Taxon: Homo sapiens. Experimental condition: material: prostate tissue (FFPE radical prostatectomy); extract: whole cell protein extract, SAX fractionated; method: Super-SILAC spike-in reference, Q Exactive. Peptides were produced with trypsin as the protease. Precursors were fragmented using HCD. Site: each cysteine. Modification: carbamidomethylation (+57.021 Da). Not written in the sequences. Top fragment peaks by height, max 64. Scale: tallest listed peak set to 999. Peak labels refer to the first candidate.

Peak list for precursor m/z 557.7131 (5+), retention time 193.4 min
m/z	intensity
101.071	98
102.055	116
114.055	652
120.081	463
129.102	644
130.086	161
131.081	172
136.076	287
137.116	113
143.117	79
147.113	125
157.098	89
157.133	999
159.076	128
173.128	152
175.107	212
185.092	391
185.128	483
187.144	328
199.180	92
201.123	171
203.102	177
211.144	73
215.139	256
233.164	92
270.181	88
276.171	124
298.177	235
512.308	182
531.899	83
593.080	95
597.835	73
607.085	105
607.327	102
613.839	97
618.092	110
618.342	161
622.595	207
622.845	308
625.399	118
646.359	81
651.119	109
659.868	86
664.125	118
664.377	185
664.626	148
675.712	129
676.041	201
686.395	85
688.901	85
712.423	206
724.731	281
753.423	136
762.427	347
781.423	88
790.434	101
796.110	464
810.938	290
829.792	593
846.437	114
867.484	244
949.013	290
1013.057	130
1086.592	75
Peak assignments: y(1) at 147.113 | y(11)^2+ at 688.901 | y(12)^2+ at 753.423 | y(13)^2+ at 810.938 | y(14)^2+ at 867.484 | y(15)^2+ at 949.013 | y(16)^2+ at 1013.057 | y(16)^3+ at 675.712 | y(17)^2+ at 1086.592 | y(17)^3+ at 724.731 | y(18)^3+ at 762.427 | y(19)^3+ at 796.110 | y(20)^3+ at 829.792 | b(1) at 114.055 | b(2) at 185.092 | b(3) at 298.177 | y(1)-H2O at 129.102 | y(1)-NH3 at 130.086 | y(2)-NH3 at 201.123 | a(2) at 157.098 | a(3) at 270.181 | int AL-CO at 157.133 | int TT-CO at 175.107 | int AL at 185.128 | int LT-CO at 187.144 | int TT at 203.102 | int LT at 215.139 | int FK at 276.171 | imm(Q) at 101.071 | imm(E) at 102.055 | imm(F) at 120.081 | imm(Y) at 136.076 | y(16)^3+ iso1 at 676.041
Proposed sequence: [Acetyl]-AALTTLFKYIDENQDRYIKKLAK, very strong, 99%
Backbone bonds with an ion: 13 of 22